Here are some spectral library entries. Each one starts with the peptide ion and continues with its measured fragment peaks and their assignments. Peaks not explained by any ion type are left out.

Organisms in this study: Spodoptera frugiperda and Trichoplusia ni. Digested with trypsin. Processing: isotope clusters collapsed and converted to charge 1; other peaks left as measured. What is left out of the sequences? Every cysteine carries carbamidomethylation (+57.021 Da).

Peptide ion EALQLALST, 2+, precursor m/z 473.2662
• 120.0658  100 (y1)
• 157.1343  16 (int. AL-CO)
• 173.0923  25 (a2)
• 173.1281  9 (int. LS-CO)
• 183.0768  18 (b2-H2O)
• 185.1286  29 (int. AL)
• 189.0873  100 (y2-H2O)
• 201.0875  31 (b2)
• 201.1231  15 (int. LS)
• 207.0978  99 (y2)
• 214.1549  9 (int. LQ-CO)
• 242.1499  60 (int. LQ)
• 272.1608  8 (int. ALS)
• 296.1604  34 (b3-H2O)
• 298.2122  17 (int. LAL)
• 302.1714  9 (y3-H2O)
• 313.1876  66 (int. ALQ)
• 314.1678  25 (b3)
• 355.2357  9 (int. LQL)
• 373.2076  7 (y4-H2O)
• 424.2174  52 (b4-H2O)
• 426.2710  36 (int. ALQL)
• 442.2301  25 (b4)
• 527.3211  7 (a5)
• 537.3021  57 (b5-H2O)
• 555.3151  31 (b5)
• 598.3550  9 (a6)
• 608.3383  23 (b6-H2O)
• 626.3528  45 (b6)
Confidence: 99%

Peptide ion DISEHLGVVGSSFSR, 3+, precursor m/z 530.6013
• 120.0809  2 (immonium F)
• 129.1021  2 (int. GV-CO)
• 157.0972  2 (int. GV)
• 175.1189  4 (y1)
• 201.1236  64 (a2)
• 223.1546  2 (int. HL-CO)
• 229.1185  8 (b2)
• 239.6241  2 (y4-H2O 2+)
• 245.1250  2 (y2-NH3)
• 251.1502  4 (int. HL)
• 262.1520  4 (y2)
• 267.1097  2 (int. EH)
• 311.6521  2 (y6-H2O 2+)
• 336.1301  5 (int. SEH-H2O)
• 354.1411  20 (int. SEH)
• 409.2200  9 (y3)
• 439.2323  2 (y9-H2O 2+)
• 467.2245  8 (int. ISEH)
• 496.2521  20 (y4)
• 554.2615  3 (a5)
• 582.2528  6 (b5)
• 583.2833  20 (y5)
• 622.2950  6 (y6-H2O)
• 640.3054  100 (y6)
• 667.3439  2 (a6)
• 695.3356  9 (b6)
• 721.3659  4 (y7-H2O)
• 734.3481  3 (b7-H2O)
• 739.3730  29 (y7)
• 752.3574  35 (b7)
• 823.4313  14 (a8)
• 833.4129  3 (b8-H2O)
• 838.4426  5 (y8)
• 851.4265  50 (b8)
• 877.4506  3 (y9-H2O)
• 895.4641  41 (y9)
• 950.4865  3 (b9)
• 1007.5157  2 (b10)
• 1008.5470  19 (y10)
• 1145.6107  13 (y11)
• 1343.6719  6 (y13-H2O)
• 1361.6827  30 (y13)
Confidence: 99%